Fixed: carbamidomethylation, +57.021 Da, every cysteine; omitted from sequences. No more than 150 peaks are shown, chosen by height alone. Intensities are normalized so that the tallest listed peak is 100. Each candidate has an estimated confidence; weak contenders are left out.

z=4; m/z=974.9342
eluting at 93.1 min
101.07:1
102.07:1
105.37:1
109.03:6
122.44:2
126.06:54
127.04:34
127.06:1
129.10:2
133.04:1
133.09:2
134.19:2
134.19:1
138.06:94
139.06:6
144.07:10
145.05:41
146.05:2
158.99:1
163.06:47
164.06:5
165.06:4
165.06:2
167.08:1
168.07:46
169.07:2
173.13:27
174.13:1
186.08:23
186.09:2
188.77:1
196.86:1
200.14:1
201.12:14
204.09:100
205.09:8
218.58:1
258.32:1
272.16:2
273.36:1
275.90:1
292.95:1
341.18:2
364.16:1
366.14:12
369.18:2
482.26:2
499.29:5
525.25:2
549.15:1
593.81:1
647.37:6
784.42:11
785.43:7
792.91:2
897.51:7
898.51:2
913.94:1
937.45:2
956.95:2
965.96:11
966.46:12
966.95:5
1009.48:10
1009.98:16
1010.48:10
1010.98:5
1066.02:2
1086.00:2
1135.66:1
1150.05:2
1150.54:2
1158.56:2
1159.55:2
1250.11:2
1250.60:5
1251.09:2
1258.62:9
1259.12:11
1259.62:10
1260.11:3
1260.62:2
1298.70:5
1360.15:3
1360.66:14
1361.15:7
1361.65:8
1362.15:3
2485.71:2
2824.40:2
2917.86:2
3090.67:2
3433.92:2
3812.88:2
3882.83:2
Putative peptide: TVAN[Glycan:HexNAc2Hex6]LSGCEATDSEALIHCLRAK picked at isotope +2
Confidence: probable, 90%
Mods: an N-glycan of composition HexNAc2Hex6 on N4
Molecular formula: C155H260N34O77S2
Measured neutral mass: 3895.708 Da (M+2 peak)
Residues the ladder does not order: T1-V2, C8-E9, A10-L16, C19-R21, A22-K23
Peak labels:
y5	647.37
y6 +H	784.42
y7 +I	897.51
y14^2	792.91
y16^2 +CE	937.45
y17^2 +G	965.96
y18^2 +S	1009.48
y19^2 +L	1066.02
y21^2 +AN	1158.56
b2 +TV	201.12
b3 +A	272.16
b5 +NL	499.29
b21^2	1150.05
y1-H2O	129.10
y2-H2O	200.14
y17-H2O^2	956.95
b4-NH3	369.18
b5-NH3	482.26
a2	173.13
ox HexNAc fragment	138.06
ox HexNAc fragment	144.07
ox HexNAc-2H2O	168.07
ox HexNAc-H2O	186.08
ox HexNAc	204.09
ox HexHexNAc	366.14
Y0^2	1258.62
Y1^2	1360.15
int. AN	186.09
immonium C(cam)	133.04
ox HexNAc fragment M+1	139.06
ox HexNAc-2H2O M+1	169.07
a2 M+1	174.13
ox HexNAc M+1	205.09
y6 M+1	785.43
y7 M+1	898.51
y17^2 M+1	966.46
y18^2 M+1	1009.98
y18^2 M+2	1010.48
y18^2 M+3	1010.98
b21^2 M+1	1150.54
Y0^2 M+1	1259.12
Y0^2 M+2	1259.62
Y0^2 M+3	1260.11
Y1^2 M+1	1360.66

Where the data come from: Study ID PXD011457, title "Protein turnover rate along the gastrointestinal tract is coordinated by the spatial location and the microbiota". The specimen is from Mus musculus. Recorded for this sample: fraction: SAX fraction pH 11. Protease: trypsin. Ions fragmented via HCD.